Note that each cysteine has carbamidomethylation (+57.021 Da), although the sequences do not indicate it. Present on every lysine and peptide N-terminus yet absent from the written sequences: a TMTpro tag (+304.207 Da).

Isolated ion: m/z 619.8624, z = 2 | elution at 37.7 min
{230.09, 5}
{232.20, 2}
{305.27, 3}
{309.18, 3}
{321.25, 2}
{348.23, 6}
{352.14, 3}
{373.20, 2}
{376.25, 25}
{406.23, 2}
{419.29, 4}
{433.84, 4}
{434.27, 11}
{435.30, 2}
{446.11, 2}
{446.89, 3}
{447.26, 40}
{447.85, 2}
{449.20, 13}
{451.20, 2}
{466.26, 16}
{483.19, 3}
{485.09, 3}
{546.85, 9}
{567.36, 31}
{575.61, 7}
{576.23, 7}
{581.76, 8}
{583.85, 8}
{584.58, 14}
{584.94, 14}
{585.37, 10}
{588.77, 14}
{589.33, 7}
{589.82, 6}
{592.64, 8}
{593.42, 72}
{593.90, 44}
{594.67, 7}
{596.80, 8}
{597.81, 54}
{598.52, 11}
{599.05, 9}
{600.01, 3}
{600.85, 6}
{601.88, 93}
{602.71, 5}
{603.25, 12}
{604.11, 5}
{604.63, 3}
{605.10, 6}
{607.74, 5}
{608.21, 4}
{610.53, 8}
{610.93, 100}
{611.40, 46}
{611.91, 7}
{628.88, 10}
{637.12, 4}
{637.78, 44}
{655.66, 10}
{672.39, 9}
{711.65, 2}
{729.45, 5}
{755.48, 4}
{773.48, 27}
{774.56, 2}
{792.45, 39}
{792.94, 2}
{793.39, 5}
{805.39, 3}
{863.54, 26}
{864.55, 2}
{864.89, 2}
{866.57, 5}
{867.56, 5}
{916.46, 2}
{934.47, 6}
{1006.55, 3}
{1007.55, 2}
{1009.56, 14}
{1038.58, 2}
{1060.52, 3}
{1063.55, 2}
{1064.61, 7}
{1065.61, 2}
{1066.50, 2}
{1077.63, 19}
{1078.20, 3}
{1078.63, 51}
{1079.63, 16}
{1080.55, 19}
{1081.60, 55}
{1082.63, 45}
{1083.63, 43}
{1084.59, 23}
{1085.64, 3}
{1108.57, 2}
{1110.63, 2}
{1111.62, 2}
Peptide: AAPGATPPPR
ID confidence: very strong, 99%
Elemental formula: C49[13C]7H92N14[15N]2O15
Precursor mass error: -0.1 ppm
Observed mass: 1237.710 Da
Order taken from the database: P3-A5
Fragment assignments: b1 (376.25); a2 (419.29); b2 (447.26); y4-NH3 (449.20); y4 (466.26); y5 (567.36); p-H2O^2+ (610.93); b5 (672.39); b6-H2O (755.48); b6 (773.48); b6 13C (774.56); y8 (792.45); y9 (863.54); y9 13C (864.55); b9 (1064.61); b9 13C (1065.61)

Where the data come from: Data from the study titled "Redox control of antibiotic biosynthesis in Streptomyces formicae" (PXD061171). Taxon: Streptomyces formicae. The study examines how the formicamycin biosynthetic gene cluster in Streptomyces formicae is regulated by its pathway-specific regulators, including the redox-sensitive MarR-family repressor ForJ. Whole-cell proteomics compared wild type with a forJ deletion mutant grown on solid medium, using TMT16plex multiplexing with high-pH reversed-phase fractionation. Digest: trypsin. Note that the data were acquired on Orbitrap Eclipse with CID fragmentation. Low-resolution MS/MS; allow 0.5 m/z on fragment masses.